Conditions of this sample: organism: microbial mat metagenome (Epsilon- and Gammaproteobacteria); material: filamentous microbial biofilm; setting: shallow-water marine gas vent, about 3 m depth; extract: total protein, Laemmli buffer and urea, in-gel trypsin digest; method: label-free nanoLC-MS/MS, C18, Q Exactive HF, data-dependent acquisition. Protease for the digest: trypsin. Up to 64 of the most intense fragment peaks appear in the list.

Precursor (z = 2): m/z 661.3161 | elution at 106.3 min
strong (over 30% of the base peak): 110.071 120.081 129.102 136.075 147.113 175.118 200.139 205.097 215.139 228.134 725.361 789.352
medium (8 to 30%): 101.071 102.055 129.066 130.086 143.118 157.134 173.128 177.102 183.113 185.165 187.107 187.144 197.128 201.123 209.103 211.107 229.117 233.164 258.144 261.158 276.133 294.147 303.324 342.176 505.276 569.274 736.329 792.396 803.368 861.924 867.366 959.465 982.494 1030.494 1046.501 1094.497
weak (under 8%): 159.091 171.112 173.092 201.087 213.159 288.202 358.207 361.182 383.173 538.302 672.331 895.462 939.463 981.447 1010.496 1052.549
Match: FGASGLGYFQM(+15.99)K, probability 99%
Modifications: oxidation on M11 | Calculated monoisotopic mass: 1320.6173 Da | Error: +0.3 ppm | Backbone bonds with an ion: 7 of 11 | Neutral mass: 1320.618 Da
Annotation: 101.071 = Imm-Q | 120.081 = Imm-F | 129.102 = y1-H2O | 130.086 = y1-NH3 | 136.075 = Imm-Y | 147.113 = y1 | 177.102 = a2 | 205.097 = b2 | 228.134 = internal GLG | 258.144 = internal SGL | 276.133 = b3 | 294.147 = y2 | 358.207 = y3-CH4SO | 505.276 = y4-CH4SO | 569.274 = y4 | 725.361 = y6-CH4SO | 789.352 = y6 | 895.462 = y8-CH4SO | 959.465 = y8 | 982.494 = y9-CH4SO | 1046.501 = y9